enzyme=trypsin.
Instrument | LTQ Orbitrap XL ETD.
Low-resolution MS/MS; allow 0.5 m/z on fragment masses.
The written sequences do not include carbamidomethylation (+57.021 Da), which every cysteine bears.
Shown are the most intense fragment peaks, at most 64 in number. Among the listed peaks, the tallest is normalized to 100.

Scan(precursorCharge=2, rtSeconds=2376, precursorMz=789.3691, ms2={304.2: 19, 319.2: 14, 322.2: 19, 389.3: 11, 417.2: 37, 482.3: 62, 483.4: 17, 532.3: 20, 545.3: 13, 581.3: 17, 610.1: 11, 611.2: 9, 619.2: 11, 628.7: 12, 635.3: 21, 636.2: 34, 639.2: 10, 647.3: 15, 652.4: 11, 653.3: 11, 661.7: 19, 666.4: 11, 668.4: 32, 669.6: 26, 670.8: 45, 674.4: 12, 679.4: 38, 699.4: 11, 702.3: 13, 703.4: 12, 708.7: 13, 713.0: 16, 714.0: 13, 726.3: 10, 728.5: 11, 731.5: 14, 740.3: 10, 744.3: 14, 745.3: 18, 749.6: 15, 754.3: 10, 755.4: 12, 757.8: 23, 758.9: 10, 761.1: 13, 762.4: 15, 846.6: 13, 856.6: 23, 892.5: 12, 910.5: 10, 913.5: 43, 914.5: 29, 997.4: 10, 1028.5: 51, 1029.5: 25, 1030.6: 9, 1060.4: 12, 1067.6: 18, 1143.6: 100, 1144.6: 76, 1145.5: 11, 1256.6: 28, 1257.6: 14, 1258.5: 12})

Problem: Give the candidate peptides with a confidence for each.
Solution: GYTIDDGSTSVYTAK
Assignment confidence: confident

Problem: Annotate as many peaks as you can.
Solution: 304.2: b3-H2O, 319.2: y3, 322.2: b3, 417.2: b4-H2O, 482.3: y4, 483.4: y4 M+1, 532.3: b5-H2O, 581.3: y5, 647.3: b6-H2O, 668.4: y6, 679.4: y13(2+), 761.1: y14(2+), 856.6: y8, 892.5: b9-H2O, 910.5: b9, 913.5: y9, 914.5: y9 M+1, 997.4: b10, 1028.5: y10, 1029.5: y10 M+1, 1143.6: y11, 1144.6: y11 M+1, 1256.6: y12, 1257.6: y12 M+1

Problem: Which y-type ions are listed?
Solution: y3, y4, y5, y6, y8, y9, y10, y11, y12, y13 and y14.

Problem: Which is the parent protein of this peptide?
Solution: Putative glutamate dehydrogenase (C4B63_26g261, A0A2V2VFR6), residues 142 to 156.

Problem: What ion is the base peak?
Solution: Ion: y11. m/z: 1143.6. Corresponds to the last 11 residues (DDGSTSVYTAK), charge 1+.